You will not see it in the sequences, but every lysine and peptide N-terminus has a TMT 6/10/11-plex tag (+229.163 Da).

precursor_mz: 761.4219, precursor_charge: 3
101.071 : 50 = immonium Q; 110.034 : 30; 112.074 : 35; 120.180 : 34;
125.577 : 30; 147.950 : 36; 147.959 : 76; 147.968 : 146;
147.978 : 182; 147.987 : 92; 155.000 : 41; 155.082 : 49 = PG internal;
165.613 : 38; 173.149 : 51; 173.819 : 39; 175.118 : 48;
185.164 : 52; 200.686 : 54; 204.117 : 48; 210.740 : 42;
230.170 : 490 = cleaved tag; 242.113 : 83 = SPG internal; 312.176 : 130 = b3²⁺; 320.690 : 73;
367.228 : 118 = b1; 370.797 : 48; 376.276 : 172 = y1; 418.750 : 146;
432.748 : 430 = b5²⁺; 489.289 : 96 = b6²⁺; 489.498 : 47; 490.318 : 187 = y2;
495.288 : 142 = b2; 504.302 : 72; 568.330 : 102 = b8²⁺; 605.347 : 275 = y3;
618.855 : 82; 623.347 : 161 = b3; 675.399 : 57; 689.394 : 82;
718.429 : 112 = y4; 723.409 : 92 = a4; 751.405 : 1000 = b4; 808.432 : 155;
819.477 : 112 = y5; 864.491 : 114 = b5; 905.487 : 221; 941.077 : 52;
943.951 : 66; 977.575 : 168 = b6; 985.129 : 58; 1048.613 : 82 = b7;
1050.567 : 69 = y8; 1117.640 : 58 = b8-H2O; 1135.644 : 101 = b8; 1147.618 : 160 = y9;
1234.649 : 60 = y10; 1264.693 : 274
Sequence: HQQQLLASPGSSTIDNK (near certain, 99%)
Theoretical neutral mass: 2281.2432 Da
Error: +0.3 ppm
Observed mass: 2281.244 Da
Stretches of unproven order: G10-S12

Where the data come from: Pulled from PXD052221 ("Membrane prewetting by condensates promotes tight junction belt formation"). Species of origin: Canis lupus familiaris. The sample: strain: MDCK-II. Digestion protease: trypsin. Acquisition instrument: Orbitrap Fusion Lumos.